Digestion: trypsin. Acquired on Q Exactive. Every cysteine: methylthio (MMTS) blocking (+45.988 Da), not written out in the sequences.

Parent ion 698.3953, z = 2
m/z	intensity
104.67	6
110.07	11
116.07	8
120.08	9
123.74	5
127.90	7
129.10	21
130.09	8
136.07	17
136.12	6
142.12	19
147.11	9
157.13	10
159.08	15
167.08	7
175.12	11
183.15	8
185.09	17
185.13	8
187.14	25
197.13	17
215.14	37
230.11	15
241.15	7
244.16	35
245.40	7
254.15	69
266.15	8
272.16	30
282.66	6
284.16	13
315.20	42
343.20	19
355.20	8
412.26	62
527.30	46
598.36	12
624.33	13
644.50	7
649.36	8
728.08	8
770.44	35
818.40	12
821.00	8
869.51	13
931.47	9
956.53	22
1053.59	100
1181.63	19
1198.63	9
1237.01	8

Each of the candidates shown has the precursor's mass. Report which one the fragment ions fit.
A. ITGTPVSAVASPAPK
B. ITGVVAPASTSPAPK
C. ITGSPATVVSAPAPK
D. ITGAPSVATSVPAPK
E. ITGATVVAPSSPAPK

Chosen: D (ITGAPSVATSVPAPK). Count the b and y ions that match: 7 for A, 7 for B, 8 for C, 13 for D and 10 for E.

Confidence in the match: 0.99
Matched peaks:
| m/z | ion |
|---|---|
| 129.10 | y1-18 |
| 130.09 | y1-17 |
| 147.11 | y1 |
| 159.08 | internal TG |
| 167.08 | internal PS-18 |
| 185.09 | internal PS |
| 187.14 | a2 |
| 197.13 | b2-18 |
| 215.14 | b2 |
| 230.11 | internal TGA |
| 244.16 | y2 |
| 254.15 | b3-18 |
| 266.15 | internal PAP |
| 272.16 | b3 |
| 284.16 | internal PSV |
| 315.20 | y3 |
| 343.20 | b4 |
| 355.20 | internal APSV |
| 412.26 | y4 |
| 527.30 | y11^2 |
| 598.36 | y6 |
| 770.44 | y8 |
| 869.51 | y9 |
| 956.53 | y10 |
| 1053.59 | y11 |